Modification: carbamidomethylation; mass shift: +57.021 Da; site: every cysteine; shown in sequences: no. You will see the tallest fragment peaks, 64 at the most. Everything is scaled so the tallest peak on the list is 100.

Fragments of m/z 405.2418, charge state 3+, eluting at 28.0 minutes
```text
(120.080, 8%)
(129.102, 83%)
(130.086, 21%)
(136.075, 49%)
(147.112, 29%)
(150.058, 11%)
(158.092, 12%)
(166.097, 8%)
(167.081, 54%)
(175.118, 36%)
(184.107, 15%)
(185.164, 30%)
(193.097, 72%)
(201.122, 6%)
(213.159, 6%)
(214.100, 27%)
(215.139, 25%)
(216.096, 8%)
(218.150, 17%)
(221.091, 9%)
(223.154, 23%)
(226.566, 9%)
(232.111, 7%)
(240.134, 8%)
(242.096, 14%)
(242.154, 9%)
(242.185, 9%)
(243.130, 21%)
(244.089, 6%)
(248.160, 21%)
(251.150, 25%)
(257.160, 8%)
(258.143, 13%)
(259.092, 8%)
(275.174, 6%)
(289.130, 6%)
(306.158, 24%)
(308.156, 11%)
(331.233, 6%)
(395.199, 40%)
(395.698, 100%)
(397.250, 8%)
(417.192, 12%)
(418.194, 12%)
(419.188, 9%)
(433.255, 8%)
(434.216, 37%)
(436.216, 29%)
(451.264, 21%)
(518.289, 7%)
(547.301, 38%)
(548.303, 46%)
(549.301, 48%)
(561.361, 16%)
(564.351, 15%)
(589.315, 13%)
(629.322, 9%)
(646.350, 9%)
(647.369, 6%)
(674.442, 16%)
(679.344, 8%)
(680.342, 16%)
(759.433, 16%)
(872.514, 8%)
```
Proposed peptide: VIEIIQKDQK
Probability correct: 0.90
Competing matches: -
Theoretical neutral mass: 1212.7078 Da; Precursor mass error: -3.5 ppm; Explained intensity: 19%; Protein match: Glycosyl transferase (Ferpe_1851, H9UEF8); Measured neutral mass: 1212.704 Da; Residues the ladder does not order: V1-I2, K7-D8
What each peak is: 129.102 y1-H2O, 130.086 y1-NH3, 147.112 y1, 185.164 a2, 213.159 b2, 257.160 y2-H2O, 258.143 y2-NH3, 275.174 y2, 518.289 y4, 629.322 y5-NH3, 646.350 y5, 759.433 y6, 872.514 y7

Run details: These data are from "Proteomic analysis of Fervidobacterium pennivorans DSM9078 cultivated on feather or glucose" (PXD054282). The biological material was derived from Fervidobacterium pennivorans DSM 9078. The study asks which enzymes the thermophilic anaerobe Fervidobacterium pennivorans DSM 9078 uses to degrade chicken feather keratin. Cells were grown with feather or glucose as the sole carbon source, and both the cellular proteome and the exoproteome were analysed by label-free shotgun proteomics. Conditions of this sample: strain: DSM 9078; genome: CP003260. Peptides were generated by digestion with trypsin. Recorded on Orbitrap Exploris 480.